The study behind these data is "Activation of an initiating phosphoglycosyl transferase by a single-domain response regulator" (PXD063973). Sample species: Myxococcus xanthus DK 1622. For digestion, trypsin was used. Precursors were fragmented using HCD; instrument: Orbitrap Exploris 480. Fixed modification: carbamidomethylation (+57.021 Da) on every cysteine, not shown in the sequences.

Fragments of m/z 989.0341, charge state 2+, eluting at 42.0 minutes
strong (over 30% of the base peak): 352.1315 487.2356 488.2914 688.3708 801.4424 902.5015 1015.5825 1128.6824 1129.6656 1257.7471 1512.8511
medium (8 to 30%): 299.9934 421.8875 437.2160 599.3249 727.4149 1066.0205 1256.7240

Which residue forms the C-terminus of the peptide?
The residue is lysine (K).

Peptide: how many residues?
Length: 18 residues.

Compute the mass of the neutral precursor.
From (m/z − 1.00728) × 2 we get 1976.054 Da.

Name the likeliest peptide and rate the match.
MGYIGAQQLLTLAEPMLK, firm, 99%

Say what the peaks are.
352.1315: b3; 488.2914: y4; 599.3249: y5-H2O; 688.3708: y6; 801.4424: y7; 902.5015: y8; 1015.5825: y9; 1128.6824: y10; 1256.7240: y11; 1512.8511: y14

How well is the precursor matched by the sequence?
The theoretical value, m/z 989.0310, yields a relative error of +3.1 ppm.